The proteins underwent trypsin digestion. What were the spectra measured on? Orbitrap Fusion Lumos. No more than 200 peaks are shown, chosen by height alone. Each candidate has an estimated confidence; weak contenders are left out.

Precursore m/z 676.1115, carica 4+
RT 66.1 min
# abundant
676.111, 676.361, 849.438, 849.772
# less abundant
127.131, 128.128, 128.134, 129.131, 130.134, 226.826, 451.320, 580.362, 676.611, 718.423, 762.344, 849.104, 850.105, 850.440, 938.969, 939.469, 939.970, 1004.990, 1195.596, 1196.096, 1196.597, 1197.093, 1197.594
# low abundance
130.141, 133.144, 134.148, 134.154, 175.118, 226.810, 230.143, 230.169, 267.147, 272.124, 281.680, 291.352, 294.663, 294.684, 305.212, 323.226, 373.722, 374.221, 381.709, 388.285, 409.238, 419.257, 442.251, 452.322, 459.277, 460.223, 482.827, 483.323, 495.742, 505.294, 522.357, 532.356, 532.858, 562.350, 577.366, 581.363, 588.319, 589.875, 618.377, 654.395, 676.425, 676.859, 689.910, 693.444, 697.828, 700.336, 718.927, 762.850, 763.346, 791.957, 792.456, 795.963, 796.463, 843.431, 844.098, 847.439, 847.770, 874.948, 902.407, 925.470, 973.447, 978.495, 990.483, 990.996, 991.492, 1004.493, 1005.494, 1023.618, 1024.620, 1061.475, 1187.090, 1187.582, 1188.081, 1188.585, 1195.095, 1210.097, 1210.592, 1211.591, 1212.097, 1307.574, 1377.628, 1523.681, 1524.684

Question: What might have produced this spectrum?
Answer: (+304.21)-NIK(+304.21)VDEAGFEAAMEEQRR
ID confidence: 99%

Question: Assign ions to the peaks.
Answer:
| m/z | ion |
|---|---|
| 127.131 | reporter |
| 128.128 | reporter |
| 128.134 | reporter |
| 129.131 | reporter |
| 130.134 | reporter |
| 130.141 | reporter |
| 133.144 | reporter |
| 134.148 | reporter |
| 134.154 | reporter |
| 175.118 | y1 |
| 230.143 | y3++ |
| 272.124 | int(EAA) |
| 294.663 | y4++ |
| 305.212 | intact tag |
| 419.257 | b1 |
| 442.251 | y3-NH3 |
| 459.277 | y3 |
| 460.223 | y7++ |
| 482.827 | b3++ |
| 495.742 | y8++ |
| 532.356 | b4++ |
| 532.858 | b4++ iso1 |
| 588.319 | y4 |
| 589.875 | b5++ |
| 654.395 | b6++ |
| 676.111 | precursor++++ |
| 676.361 | precursor++++ iso1 |
| 676.611 | precursor++++ iso2 |
| 676.859 | precursor++++ iso3 |
| 689.910 | b7++ |
| 697.828 | y12++ |
| 700.336 | y5-NH3 |
| 718.423 | b8++ |
| 718.927 | b8++ iso1 |
| 762.344 | y13++ |
| 762.850 | y13++ iso1 |
| 763.346 | y13++ iso2 |
| 791.957 | b9++ |
| 792.456 | b9++ iso1 |
| 902.407 | y7-NH3 |
| 973.447 | y8-NH3 |
| 990.483 | y8 |
| 991.492 | y8 iso1 |
| 1377.628 | y12-NH3 |
| 1523.681 | y13 |
| 1524.684 | y13 iso1 |

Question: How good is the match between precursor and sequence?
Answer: The calculated value is m/z 676.1110, and the resulting error is +0.7 ppm.